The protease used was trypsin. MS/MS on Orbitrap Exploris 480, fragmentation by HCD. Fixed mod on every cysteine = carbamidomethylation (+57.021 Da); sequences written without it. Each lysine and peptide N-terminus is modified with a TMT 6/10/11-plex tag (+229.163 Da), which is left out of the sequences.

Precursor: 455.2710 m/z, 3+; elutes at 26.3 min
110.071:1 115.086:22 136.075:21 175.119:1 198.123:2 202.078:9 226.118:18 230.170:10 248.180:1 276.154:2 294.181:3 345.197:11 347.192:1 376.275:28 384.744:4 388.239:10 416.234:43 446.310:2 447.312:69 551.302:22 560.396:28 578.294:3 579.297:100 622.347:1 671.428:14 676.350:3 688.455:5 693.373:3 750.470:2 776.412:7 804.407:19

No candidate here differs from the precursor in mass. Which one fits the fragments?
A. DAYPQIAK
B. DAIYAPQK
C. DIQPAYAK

Chosen: A (DAYPQIAK). b and y ions matched in the spectrum: 9 for A, 3 for B and 3 for C.

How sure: 0.99
Assignments: 579.297 b3, 447.312 y2, 416.234 b2, 376.275 y1, 560.396 y3, 551.302 a3, 136.075 imm(Y), 804.407 b5, 226.118 PQ internal, 671.428 y4-NH3, 345.197 b1, 230.170 tag ion, 388.239 a2, 776.412 a5, 688.455 y4, 384.744 y5-NH3++, 676.350 b4, 198.123 PQ-CO internal